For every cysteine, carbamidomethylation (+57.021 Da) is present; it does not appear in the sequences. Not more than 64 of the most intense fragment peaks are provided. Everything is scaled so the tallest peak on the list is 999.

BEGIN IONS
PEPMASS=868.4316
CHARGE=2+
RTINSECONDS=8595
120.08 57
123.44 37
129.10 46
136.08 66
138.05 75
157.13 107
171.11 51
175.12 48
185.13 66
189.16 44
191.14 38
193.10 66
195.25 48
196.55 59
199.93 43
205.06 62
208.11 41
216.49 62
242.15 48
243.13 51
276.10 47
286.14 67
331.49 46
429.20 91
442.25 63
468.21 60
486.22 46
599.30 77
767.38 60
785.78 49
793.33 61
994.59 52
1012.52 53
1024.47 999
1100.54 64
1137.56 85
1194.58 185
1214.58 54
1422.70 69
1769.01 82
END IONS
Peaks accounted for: y1 (175.12); y7 (767.38); y9 (1024.47); y10 (1137.56); y11 (1194.58); y13 (1422.70); b2 (185.13); b4 (429.20); b6 (599.30); a2 (157.13); internal LG (171.11); internal LE (243.13); internal GMS (276.10); internal DLG (286.14); Imm-F (120.08)
Call: ALEDLGIPCFLGGMSR
Confidence in the match: 99%
Modifications: only the fixed ones
Calculated mass: 1734.8433 Da
Precursor mass error: +3.1 ppm
Explained intensity: 60%
Backbone bonds with an ion: 8 of 15
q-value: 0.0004
Protein: 2-hydroxyacyl-CoA lyase 2 (ILVBL, A0A671VCM6)
Species: Sparus aurata
Precursor neutral mass: 1734.849 Da

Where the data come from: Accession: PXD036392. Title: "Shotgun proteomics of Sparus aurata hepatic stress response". Sample organism: Sparus aurata. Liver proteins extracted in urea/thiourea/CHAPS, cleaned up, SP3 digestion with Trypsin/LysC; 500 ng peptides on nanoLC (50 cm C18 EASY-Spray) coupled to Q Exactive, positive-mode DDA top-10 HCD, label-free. Sample conditions: material: liver; trial: net handling; time: 45 days. Cleaved with trypsin. For these measurements the instrument was Q Exactive.